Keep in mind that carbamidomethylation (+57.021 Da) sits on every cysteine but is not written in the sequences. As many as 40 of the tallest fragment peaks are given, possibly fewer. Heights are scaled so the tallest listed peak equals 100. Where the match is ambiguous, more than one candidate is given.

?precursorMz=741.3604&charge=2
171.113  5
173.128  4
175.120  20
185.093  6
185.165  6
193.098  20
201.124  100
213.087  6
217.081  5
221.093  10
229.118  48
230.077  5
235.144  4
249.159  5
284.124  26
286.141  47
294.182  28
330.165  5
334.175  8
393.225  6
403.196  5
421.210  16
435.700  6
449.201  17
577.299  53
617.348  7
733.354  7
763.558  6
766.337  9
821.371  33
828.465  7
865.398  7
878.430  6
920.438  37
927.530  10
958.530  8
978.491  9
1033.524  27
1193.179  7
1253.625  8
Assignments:
171.113  int IG
193.098  int GY-28
201.124  a2
221.093  int GY
229.118  b2
284.124  int PAD
286.141  b3
294.182  y2
334.175  int IGY
421.210  a4
449.201  b4
577.299  y5
821.371  y7
920.438  y8
1033.524  y9
Peptide call: DIGYLVDEPADFK, 0.99
PTMs: none | Molecular formula: C68H100N14O23 | Calculated mass: 1480.7086 Da | Error: -1.6 ppm | Intensity explained: 73% | Measured neutral mass: 1480.706 Da

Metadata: Protein digestion was performed with trypsin. Mass spectrometer: Q Exactive.